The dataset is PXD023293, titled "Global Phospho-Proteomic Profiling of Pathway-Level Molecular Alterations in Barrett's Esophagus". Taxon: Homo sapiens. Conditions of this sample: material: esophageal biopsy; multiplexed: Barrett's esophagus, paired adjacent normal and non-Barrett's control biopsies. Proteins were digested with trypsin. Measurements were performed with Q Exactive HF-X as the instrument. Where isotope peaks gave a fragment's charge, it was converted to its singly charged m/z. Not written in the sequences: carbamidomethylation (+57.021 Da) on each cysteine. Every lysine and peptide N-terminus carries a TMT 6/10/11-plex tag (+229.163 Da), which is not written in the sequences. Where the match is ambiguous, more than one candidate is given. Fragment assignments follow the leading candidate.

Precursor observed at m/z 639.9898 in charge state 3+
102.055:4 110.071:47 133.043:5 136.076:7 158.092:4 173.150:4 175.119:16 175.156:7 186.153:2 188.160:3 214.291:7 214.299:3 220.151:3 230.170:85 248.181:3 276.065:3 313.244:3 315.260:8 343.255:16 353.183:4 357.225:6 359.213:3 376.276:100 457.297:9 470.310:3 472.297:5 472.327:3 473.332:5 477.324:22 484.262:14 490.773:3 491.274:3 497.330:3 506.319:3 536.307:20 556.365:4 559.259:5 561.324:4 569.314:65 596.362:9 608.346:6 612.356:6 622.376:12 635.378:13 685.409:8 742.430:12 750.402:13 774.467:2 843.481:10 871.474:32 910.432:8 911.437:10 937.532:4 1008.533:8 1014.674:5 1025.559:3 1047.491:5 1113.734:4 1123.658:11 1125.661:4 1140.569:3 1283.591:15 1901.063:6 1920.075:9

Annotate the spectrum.
- 102.055: imm E
- 110.071: imm H
- 133.043: imm C(cam)
- 230.170: cleaved tag
- 276.065: internal CD
- 315.260: a1
- 343.255: b1
- 376.276: y1
- 457.297: b2
- 536.307: y2
- 556.365: b3
- 635.378: y3
- 685.409: b4
- 742.430: b5
- 750.402: y4
- 843.481: a6
- 871.474: b6
- 910.432: y5
- 1008.533: b7
- 1047.491: y6
- 1283.591: b9

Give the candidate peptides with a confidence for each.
{"LNVEGEHCDVCK": "99%"}

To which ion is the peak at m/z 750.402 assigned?
m/z 750.402, ion y4, the last 4 residues (DVCK), charge 1+.